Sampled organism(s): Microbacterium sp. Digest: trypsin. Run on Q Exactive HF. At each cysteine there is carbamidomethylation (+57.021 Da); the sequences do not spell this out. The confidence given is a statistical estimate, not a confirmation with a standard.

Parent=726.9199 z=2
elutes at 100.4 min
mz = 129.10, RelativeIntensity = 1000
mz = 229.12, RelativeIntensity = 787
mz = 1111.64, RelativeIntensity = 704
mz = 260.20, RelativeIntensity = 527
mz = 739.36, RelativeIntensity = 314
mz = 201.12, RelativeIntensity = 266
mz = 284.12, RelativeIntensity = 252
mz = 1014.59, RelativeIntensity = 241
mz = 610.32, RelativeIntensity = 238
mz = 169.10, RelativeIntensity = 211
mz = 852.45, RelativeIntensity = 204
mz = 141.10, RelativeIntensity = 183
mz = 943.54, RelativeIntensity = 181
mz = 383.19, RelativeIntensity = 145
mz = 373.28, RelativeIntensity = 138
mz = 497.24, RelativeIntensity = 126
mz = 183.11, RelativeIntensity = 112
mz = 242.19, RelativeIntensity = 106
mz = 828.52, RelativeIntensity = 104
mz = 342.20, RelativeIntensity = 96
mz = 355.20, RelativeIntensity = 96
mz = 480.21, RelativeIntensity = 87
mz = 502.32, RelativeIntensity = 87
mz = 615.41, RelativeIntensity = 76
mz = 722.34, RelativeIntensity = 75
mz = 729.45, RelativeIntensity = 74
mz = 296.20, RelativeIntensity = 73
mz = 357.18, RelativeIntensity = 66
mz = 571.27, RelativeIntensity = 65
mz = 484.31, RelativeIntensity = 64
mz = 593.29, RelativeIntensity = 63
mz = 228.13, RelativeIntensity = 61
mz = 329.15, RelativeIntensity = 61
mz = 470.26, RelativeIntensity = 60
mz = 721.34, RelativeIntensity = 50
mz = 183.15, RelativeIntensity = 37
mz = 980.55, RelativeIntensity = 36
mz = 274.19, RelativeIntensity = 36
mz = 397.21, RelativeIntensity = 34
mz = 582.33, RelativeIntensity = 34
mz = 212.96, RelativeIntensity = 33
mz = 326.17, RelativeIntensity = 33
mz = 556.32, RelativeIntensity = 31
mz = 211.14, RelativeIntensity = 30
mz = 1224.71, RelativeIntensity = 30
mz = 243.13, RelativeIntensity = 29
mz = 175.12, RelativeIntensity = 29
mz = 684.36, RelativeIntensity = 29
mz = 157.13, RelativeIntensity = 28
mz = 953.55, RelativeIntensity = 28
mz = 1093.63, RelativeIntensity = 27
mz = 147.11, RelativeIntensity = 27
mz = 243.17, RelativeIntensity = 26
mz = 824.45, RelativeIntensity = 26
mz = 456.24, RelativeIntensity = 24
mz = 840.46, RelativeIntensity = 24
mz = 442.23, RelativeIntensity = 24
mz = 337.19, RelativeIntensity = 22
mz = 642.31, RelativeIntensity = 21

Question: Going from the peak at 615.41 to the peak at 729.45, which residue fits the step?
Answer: Measured gap 114.04 versus residue mass 114.04: a match to asparagine (N).

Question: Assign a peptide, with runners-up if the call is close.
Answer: LDLPADVNIEIKL
Reliability: confident

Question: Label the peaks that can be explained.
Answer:
m/z 141.10: int. PA-CO
m/z 169.10: int. PA
m/z 183.15: int. LP-CO
m/z 201.12: a2
m/z 211.14: int. LP
m/z 228.13: int. NI
m/z 229.12: b2
m/z 242.19: y2-H2O
m/z 243.13: int. IE
m/z 243.17: y2-NH3
m/z 260.20: y2
m/z 284.12: int. PAD
m/z 326.17: int. DLP
m/z 329.15: int. DVN
m/z 342.20: b3
m/z 357.18: int. NIE
m/z 373.28: y3
m/z 383.19: int. PADV
m/z 397.21: int. DLPA
m/z 442.23: int. DVNI
m/z 456.24: int. VNIE
m/z 470.26: int. NIEI
m/z 484.31: y4-H2O
m/z 497.24: int. PADVN
m/z 502.32: y4
m/z 556.32: y10²⁺
m/z 610.32: int. PADVNI
m/z 615.41: y5
m/z 729.45: y6
m/z 828.52: y7
m/z 943.54: y8
m/z 1014.59: y9
m/z 1093.63: y10-H2O
m/z 1111.64: y10